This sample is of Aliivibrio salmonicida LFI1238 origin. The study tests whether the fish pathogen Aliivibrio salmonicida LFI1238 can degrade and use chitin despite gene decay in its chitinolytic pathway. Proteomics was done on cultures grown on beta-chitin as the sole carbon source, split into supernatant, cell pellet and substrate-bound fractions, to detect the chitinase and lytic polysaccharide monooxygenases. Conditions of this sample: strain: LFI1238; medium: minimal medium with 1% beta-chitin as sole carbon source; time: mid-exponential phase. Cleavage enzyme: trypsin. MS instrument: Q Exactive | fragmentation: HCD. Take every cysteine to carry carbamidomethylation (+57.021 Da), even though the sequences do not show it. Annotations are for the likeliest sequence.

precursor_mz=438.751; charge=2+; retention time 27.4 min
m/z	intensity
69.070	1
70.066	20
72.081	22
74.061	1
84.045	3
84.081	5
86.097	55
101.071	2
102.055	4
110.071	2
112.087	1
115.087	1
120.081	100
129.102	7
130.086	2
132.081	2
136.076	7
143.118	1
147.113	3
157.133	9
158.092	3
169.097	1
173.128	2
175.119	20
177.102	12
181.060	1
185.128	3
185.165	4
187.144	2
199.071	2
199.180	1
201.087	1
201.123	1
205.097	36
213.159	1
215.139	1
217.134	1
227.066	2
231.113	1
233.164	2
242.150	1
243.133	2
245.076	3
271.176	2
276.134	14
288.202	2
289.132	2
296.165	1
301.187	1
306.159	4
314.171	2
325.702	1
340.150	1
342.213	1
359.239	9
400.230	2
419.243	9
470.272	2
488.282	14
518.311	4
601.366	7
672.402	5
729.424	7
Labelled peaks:
- 84.045: E-H2O immonium
- 86.097: L/I immonium
- 102.055: E immonium
- 112.087: R-NH3 immonium
- 120.081: F immonium
- 157.133: int AI-CO
- 158.092: y1-NH3+
- 175.119: y1+
- 177.102: a2+
- 185.128: int AI
- 201.087: int EA
- 205.097: b2+
- 215.139: int IE-CO
- 242.150: int GAI
- 243.133: int IE
- 271.176: y2-NH3+
- 276.134: b3+
- 288.202: y2+
- 301.187: y5++
- 314.171: int AIE
- 342.213: y3-NH3+
- 359.239: y3+
- 470.272: y4-H2O+
- 488.282: y4+
- 601.366: y5+
- 672.402: y6+
- 729.424: y7+
Proposed peptides:
1) FGAIEALR, 0.99
PTMs: none
Theoretical neutral mass: 875.4865 Da
Backbone bonds with an ion: 7 of 7
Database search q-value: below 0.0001
Source protein: Pseudouridine synthase (rluC, B6EIZ3)
Position in protein: 122-129
Protein's organism: Aliivibrio salmonicida
Precursor neutral mass: 875.487 Da
Order not shown by the fragments: none